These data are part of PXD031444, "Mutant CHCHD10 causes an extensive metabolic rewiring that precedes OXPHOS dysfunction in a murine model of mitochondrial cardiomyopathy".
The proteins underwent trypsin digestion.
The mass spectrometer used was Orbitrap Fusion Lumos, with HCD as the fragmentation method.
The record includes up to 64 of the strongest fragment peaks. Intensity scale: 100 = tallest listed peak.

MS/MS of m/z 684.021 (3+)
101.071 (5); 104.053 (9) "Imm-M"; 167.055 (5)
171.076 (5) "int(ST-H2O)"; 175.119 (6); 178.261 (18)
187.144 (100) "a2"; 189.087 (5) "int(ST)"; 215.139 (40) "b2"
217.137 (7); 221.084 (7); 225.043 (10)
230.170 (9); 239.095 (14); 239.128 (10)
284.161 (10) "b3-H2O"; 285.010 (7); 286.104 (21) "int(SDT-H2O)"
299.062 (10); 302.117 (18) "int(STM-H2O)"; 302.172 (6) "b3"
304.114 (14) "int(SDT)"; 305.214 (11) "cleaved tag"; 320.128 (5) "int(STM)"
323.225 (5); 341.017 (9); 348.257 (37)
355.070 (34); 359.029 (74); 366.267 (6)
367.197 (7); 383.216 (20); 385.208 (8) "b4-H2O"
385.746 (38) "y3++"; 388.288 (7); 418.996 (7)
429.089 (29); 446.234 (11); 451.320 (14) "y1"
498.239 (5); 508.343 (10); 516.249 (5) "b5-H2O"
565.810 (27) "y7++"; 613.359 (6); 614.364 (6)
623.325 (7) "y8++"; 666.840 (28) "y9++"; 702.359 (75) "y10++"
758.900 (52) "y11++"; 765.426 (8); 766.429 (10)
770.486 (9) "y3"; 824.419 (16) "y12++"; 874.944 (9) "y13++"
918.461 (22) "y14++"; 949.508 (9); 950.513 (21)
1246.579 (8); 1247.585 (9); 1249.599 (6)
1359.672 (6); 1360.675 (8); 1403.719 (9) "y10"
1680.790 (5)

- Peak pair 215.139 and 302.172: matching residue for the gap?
  The spacing of 87.033 matches serine (S), whose residue mass is 87.032.

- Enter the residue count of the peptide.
  It has 16 residues.

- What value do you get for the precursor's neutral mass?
  With 1.00728 as the proton mass, (m/z − 1.00728) × 3 = 2049.041 Da.

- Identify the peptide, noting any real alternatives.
  TLSTMIASDTSGDYRK(tmtpro) 99%

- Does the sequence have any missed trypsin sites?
  Cleavage was missed after R15, for a total of 1.

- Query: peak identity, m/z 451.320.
  The annotation at m/z 451.320 is y1, which stands for the last residue (K), charge 1+.

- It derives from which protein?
  Annexin A7 (Anxa7, Q07076), residues 440 to 455.